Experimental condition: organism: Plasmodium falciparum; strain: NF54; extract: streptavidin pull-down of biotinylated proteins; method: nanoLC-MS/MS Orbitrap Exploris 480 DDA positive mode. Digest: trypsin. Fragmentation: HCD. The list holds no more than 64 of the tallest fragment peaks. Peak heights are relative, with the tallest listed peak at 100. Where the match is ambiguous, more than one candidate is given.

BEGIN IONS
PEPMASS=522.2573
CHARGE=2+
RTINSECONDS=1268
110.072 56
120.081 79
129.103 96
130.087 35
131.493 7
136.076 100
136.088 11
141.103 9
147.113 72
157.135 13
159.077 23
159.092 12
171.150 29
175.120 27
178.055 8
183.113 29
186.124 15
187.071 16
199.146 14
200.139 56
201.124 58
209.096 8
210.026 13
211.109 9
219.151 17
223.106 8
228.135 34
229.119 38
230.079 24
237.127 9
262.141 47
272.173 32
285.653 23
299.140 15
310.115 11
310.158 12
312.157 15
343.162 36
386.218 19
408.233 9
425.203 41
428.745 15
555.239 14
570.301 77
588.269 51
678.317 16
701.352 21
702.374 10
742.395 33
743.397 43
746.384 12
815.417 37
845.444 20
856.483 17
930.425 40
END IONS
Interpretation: LDNIYYDK
Match probability: 99%
Mods: none
Elemental formula: C48H70N10O16
Calculated mass: 1042.4971 Da
Intensity explained: 40%
Bond coverage: 7 of 7
Neutral mass: 1042.500 Da
Residues whose order the peaks leave open: none
Matched peaks: y1 at 147.113; y2 at 262.141; y3 at 425.203; y4 at 588.269; y5 at 701.352; y7 at 930.425; b2 at 229.119; b3 at 343.162; y1-H2O at 129.103; y1-NH3 at 130.087; b2-H2O at 211.109; a2 at 201.124; imm(Y) at 136.076